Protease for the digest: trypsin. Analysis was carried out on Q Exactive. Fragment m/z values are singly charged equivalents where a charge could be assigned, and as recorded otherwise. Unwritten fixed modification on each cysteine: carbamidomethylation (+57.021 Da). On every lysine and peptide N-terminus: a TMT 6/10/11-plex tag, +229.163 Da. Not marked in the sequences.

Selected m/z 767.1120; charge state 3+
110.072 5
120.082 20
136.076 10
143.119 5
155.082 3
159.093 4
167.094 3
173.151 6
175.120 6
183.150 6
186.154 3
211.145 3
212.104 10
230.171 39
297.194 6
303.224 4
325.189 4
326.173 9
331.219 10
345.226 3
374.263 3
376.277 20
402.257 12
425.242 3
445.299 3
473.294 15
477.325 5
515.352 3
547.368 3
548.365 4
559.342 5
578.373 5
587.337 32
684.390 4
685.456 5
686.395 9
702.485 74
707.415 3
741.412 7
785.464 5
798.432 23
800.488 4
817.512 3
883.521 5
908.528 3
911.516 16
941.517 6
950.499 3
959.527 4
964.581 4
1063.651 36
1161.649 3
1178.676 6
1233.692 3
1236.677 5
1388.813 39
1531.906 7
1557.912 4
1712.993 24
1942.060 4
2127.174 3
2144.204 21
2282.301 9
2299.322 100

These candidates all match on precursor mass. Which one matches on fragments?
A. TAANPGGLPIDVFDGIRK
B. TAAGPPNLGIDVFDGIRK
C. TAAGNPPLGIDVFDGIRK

Chosen: A (TAANPGGLPIDVFDGIRK).

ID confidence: very high
Fragment matches: [(120.082, "imm(F)"), (155.082, "internal PG"), (183.150, "internal LP-CO"), (211.145, "internal LP"), (212.104, "internal NP"), (230.171, "whole tag"), (303.224, "a1"), (325.189, "internal PGGL"), (326.173, "internal PID"), (331.219, "b1"), (374.263, "a2"), (376.277, "y1"), (402.257, "b2"), (425.242, "internal PIDV"), (445.299, "a3"), (473.294, "b3"), (515.352, "y2-NH3"), (559.342, "a4"), (587.337, "b4"), (684.390, "b5"), (685.456, "y4-NH3"), (686.395, "y10-NH3²⁺"), (702.485, "y4"), (741.412, "b6"), (798.432, "b7"), (800.488, "y5-NH3"), (817.512, "y5"), (883.521, "a8"), (911.516, "b8"), (964.581, "y6"), (1063.651, "y7"), (1161.649, "y8-NH3"), (1178.676, "y8"), (1236.677, "b11"), (1388.813, "y10"), (1712.993, "y14"), (2299.322, "precursor")]